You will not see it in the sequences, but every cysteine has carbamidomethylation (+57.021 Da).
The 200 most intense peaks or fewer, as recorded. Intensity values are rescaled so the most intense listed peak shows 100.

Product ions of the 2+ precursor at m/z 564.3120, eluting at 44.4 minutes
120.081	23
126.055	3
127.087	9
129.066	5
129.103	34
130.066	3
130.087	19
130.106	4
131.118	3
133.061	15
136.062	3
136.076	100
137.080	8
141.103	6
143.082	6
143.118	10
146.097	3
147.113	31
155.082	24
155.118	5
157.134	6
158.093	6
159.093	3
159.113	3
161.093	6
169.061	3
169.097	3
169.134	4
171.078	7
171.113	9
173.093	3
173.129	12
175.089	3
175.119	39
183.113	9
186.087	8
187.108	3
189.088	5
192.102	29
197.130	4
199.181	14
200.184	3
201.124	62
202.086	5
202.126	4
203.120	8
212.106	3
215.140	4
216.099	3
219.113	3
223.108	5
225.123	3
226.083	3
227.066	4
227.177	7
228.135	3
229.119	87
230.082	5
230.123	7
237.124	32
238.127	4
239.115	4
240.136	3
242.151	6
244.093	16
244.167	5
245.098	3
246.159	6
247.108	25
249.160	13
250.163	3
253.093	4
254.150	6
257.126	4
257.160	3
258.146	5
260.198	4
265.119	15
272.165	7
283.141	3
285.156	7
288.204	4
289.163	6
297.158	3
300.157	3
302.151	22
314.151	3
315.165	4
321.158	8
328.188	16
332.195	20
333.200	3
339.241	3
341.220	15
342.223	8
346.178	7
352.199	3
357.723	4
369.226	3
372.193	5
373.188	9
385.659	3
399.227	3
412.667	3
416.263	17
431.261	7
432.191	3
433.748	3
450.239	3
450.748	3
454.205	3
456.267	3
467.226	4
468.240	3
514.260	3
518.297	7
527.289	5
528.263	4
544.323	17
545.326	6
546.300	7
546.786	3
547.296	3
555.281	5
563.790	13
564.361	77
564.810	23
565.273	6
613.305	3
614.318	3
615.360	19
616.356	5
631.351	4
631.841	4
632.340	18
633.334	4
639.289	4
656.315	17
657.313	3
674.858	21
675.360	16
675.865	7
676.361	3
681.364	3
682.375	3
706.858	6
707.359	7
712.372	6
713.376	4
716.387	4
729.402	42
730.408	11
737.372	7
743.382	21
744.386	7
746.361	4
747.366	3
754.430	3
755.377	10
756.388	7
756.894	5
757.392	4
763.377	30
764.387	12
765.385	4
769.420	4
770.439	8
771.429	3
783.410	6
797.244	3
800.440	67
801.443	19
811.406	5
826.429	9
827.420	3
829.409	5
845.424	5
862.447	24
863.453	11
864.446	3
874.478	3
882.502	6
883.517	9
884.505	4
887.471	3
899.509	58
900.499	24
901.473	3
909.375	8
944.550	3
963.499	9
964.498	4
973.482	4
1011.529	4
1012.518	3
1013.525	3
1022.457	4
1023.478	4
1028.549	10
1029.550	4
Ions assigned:
* 175.119 = y1+
* 246.159 = y2+
* 416.263 = y4+
* 544.323 = y5+
* 615.360 = y6+
* 729.402 = y7+
* 800.440 = y8+
* 899.509 = y9+
* 1028.549 = y10+
* 229.119 = b2+
* 328.188 = b3+
* 399.227 = b4+
* 712.372 = b7+
* 158.093 = y1-NH3+
* 783.410 = y8-NH3+
* 1011.529 = y10-NH3+
* 201.124 = a2+
* 242.151 = int(GIA)
* 257.126 = int(ANA)
* 285.156 = int(VAN)
* 300.157 = int(EVA)
* 202.126 = a2+ 13C
* 230.123 = b2+ 13C
* 545.326 = y5+ 13C
* 713.376 = b7+ 13C
* 730.408 = y7+ 13C
* 801.443 = y8+ 13C
* 1029.550 = y10+ 13C
What it could be:
1) VEVANAQGIAR (prob. 0.99)
PTMs: none
Elemental formula: C47H82N16O16
Precursor mass error: -0.0 ppm
Bond coverage: 9 of 10
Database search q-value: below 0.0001
Stretches of unproven order: G8-I9
Probably co-isolated: YTVMNSVGQK (2+), giving y1+ 147.113, b2+ 265.119, y3+ 332.195, y4+ 431.261, y5+ 518.297, y6+ 632.340, y7+ 763.377, y8+ 862.447, y9+ 963.499

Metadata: The sample was taken from Bombyx mori. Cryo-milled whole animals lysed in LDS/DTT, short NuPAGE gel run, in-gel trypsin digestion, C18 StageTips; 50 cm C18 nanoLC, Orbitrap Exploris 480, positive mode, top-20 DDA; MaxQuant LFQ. Conditions of this sample: material: whole animal; time: pupa, day 3 post-pupation; stage: pupa. The digest was prepared with trypsin. Recorded with HCD fragmentation (instrument: Orbitrap Exploris 480).